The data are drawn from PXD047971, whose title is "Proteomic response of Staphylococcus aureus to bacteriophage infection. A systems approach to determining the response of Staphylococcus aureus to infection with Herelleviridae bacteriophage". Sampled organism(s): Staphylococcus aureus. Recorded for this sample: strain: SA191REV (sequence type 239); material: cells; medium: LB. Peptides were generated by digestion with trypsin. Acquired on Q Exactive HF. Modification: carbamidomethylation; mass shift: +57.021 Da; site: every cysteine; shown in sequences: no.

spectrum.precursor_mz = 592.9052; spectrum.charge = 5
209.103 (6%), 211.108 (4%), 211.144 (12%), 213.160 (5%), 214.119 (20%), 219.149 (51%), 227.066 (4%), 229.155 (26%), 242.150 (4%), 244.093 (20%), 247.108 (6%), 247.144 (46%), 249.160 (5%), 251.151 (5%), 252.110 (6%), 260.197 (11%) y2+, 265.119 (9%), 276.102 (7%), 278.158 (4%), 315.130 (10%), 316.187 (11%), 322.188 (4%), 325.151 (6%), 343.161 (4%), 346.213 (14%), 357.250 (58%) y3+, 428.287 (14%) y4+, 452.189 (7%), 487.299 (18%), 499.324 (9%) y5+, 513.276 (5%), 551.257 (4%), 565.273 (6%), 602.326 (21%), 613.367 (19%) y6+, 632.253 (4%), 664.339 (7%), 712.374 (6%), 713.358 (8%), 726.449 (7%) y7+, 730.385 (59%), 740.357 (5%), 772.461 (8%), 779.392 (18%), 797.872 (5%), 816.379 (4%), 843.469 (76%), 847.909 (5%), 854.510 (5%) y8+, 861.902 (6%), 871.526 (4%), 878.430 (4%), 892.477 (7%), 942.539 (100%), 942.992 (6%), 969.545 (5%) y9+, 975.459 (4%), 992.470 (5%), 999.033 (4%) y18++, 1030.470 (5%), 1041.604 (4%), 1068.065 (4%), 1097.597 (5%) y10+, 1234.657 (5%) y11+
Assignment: AEVNVDQAHLVDLAHNHQDQLNAAPIK, 90%
Theoretical neutral mass: 2959.4900 Da
Precursor mass error: -0.1 ppm
Share of listed intensity explained: 17%
Measured neutral mass: 2959.490 Da